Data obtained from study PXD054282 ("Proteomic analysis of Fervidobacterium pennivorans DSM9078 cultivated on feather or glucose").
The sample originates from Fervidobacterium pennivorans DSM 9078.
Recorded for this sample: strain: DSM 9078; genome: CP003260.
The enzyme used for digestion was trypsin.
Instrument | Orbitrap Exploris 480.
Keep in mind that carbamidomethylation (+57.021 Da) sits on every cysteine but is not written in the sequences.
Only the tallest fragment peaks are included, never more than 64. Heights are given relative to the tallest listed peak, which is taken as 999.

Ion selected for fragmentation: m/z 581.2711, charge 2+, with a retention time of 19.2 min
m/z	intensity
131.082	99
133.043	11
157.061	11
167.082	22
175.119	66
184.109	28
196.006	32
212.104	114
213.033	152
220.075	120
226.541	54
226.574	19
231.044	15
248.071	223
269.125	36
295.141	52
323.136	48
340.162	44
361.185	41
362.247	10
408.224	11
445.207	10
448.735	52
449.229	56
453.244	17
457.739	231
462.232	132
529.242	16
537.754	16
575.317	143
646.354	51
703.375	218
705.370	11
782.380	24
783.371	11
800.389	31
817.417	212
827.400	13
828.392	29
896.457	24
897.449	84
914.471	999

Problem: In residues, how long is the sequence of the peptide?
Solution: It has 11 residues.

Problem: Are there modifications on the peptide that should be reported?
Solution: No, none to report.

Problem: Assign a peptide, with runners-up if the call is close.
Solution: SCPNGAITGER 99%

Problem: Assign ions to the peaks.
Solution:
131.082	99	none
133.043	11	C(cam) immonium
157.061	11	none
167.082	22	none
175.119	66	y1
184.109	28	int(PN-CO)
196.006	32	none
212.104	114	int(PN)
213.033	152	none
220.075	120	a2
226.541	54	none
226.574	19	none
231.044	15	none
248.071	223	b2
269.125	36	int(PNG)
295.141	52	none
323.136	48	none
340.162	44	int(PNGA)
361.185	41	y3
362.247	10	none
408.224	11	none
445.207	10	y4-NH3
448.735	52	y9-H2O^2+
449.229	56	y9-NH3^2+
453.244	17	int(PNGAI)
457.739	231	y9^2+
462.232	132	y4
529.242	16	y10-NH3^2+
537.754	16	y10^2+
575.317	143	y5
646.354	51	y6
703.375	218	y7
705.370	11	none
782.380	24	none
783.371	11	none
800.389	31	y8-NH3
817.417	212	y8
827.400	13	none
828.392	29	none
896.457	24	y9-H2O
897.449	84	y9-NH3
914.471	999	y9